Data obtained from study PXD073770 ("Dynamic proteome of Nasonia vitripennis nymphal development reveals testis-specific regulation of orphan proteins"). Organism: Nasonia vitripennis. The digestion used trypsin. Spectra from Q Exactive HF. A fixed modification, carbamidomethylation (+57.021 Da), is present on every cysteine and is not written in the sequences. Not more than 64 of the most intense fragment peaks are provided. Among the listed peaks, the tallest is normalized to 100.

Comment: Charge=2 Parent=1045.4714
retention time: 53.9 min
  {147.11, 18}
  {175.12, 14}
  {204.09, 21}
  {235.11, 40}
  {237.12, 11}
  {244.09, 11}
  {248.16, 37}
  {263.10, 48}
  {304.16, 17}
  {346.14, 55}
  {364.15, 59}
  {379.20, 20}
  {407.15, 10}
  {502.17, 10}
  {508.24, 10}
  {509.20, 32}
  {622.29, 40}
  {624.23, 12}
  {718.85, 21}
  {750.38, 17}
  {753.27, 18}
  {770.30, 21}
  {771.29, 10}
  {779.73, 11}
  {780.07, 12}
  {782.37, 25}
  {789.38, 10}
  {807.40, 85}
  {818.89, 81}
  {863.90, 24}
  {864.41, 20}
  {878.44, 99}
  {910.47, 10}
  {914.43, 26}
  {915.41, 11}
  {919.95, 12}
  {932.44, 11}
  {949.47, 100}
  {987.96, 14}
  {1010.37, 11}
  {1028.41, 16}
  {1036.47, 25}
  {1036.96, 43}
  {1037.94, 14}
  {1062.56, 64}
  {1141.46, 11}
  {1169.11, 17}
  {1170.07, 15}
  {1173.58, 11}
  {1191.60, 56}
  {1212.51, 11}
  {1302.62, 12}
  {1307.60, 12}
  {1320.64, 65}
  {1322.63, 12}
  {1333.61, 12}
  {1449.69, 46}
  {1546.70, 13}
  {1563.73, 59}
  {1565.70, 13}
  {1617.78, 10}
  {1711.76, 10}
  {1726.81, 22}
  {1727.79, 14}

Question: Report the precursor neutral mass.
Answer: Result 2088.928 Da; calc: (m/z − 1.00728) × 2.

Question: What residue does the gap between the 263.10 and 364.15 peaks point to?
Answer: Delta = 101.05; match: threonine (T) (residue mass 101.05).

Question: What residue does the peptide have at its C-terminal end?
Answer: Lysine (K).

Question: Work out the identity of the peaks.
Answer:
147.11 → y1
235.11 → a2
244.09 → int(NE)
248.16 → y2
263.10 → b2
346.14 → b3-H2O
364.15 → b3
379.20 → y3
407.15 → int(YNE)
508.24 → y4
509.20 → b4-H2O
622.29 → y5
624.23 → b5-NH3
750.38 → y6
753.27 → b6-NH3
770.30 → b6
782.37 → y14^2+
807.40 → y7
863.90 → y15^2+
878.44 → y8
914.43 → y16^2+
932.44 → y9-NH3
949.47 → y9
987.96 → y17^2+
1010.37 → b8-H2O
1036.47 → prec-H2O^2+
1036.96 → prec-NH3^2+
1062.56 → y10
1141.46 → b9
1191.60 → y11
1212.51 → b10
1320.64 → y12
1449.69 → y13
1546.70 → y14-NH3
1563.73 → y14
1726.81 → y15

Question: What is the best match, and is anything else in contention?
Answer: DFTYNEEELAAGKNEMTK
Match confidence: 0.99

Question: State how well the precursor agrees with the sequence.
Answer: The theoretical value, m/z 1045.4728, yields a relative error of -1.3 ppm.

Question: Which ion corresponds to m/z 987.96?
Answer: It is y17^2+ at m/z 987.96: the last 17 residues (FTYNEEELAAGKNEMTK), charge 2+.

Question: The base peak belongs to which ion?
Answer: You are looking at y9 at m/z 949.47, which corresponds to the last 9 residues (AAGKNEMTK), charge 1+.

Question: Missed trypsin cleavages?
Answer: Cleavage was missed after K13, for a total of 1.